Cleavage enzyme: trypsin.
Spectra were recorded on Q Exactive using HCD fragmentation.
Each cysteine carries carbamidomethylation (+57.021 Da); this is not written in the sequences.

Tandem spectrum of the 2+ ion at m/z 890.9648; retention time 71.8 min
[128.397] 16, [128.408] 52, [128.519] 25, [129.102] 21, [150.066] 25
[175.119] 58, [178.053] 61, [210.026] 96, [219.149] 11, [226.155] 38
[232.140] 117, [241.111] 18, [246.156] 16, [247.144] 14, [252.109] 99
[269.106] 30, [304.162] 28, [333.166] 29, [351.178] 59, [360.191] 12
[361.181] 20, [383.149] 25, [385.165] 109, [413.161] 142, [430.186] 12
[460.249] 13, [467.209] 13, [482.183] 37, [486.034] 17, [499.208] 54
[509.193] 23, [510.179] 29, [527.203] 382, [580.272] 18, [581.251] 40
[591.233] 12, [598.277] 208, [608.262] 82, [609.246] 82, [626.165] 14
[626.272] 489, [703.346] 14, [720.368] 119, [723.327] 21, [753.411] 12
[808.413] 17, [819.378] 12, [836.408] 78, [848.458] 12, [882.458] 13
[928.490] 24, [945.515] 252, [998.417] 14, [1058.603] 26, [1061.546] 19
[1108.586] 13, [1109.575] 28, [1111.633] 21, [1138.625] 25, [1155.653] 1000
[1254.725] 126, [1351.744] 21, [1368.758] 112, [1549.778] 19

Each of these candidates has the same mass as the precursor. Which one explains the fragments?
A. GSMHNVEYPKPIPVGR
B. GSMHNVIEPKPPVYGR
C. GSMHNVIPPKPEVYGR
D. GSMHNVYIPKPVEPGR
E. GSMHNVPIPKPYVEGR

Best fit: E
How many b and y ions does each candidate match? 10 for A, 10 for B, 15 for C, 10 for D and 19 for E.

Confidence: 99%
Annotated peaks:
y1+ +R: 175.119
y2+ +G: 232.140
y3+ +E: 361.181
y4+ +V: 460.249
y6+ +PY: 720.368
y7+ +K: 848.458
y8+ +P: 945.515
y9+ +I: 1058.603
y10+ +P: 1155.653
y11+ +V: 1254.725
y12+ +N: 1368.758
y13++ +H: 753.411
b4+: 413.161
b5+ +N: 527.203
b6+ +V: 626.272
b7+ +P: 723.327
b8+ +I: 836.408
b10+ +PK: 1061.546
b14+: 1549.778
y6-NH3+: 703.346
y8-NH3+: 928.490
y10-NH3+: 1138.625
y12-NH3+: 1351.744
b5-H2O+: 509.193
b5-NH3+: 510.179
b6-H2O+: 608.262
b6-NH3+: 609.246
b8-NH3+: 819.378
a4+: 385.165
a5+: 499.208
a6+: 598.277
a8+: 808.413
prec-NH3++: 882.458
int. PK: 226.155
int. MH-CO: 241.111
int. HN: 252.109
int. MH: 269.106
int. HNV: 351.178
int. PYV: 360.191
int. MHN: 383.149